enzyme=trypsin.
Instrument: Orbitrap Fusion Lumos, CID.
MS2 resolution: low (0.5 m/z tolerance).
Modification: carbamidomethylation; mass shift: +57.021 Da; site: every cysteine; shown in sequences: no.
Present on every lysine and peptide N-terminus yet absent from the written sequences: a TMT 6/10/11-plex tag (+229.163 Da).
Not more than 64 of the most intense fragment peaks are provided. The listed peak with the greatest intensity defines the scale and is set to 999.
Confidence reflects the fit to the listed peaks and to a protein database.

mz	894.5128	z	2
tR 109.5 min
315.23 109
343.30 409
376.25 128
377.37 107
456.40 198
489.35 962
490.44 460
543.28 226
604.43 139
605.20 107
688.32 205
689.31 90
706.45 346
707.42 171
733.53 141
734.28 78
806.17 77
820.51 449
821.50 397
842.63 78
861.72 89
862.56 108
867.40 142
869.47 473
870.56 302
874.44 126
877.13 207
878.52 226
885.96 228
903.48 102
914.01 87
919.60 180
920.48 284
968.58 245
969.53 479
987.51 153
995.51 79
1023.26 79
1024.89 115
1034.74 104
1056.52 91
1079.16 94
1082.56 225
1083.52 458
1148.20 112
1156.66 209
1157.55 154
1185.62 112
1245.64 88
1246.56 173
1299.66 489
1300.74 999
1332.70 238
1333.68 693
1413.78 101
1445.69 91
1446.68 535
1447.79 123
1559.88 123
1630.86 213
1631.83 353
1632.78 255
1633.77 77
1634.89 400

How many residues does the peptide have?
Its length is 11 residues.

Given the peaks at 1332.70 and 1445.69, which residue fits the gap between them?
The step is 112.99; leucine or isoleucine (L/I) has residue mass 113.08 and matches it.

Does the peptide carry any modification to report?
No, nothing to report.

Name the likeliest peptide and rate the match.
IISYYVSEDLK
Confidence: 0.99

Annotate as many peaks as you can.
315.23 [a1], 343.30 [b1], 376.25 [y1], 456.40 [b2], 489.35 [y2], 543.28 [b3], 604.43 [y3], 688.32 [b4-H2O], 689.31 [b4-H2O isotope], 706.45 [b4], 707.42 [b4 isotope], 733.53 [y4], 820.51 [y5], 869.47 [b5], 870.56 [b5 isotope], 919.60 [y6], 968.58 [b6], 1082.56 [y7], 1156.66 [a8], 1245.64 [y8], 1299.66 [b9], 1332.70 [y9], 1445.69 [y10]

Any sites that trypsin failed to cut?
No site was missed.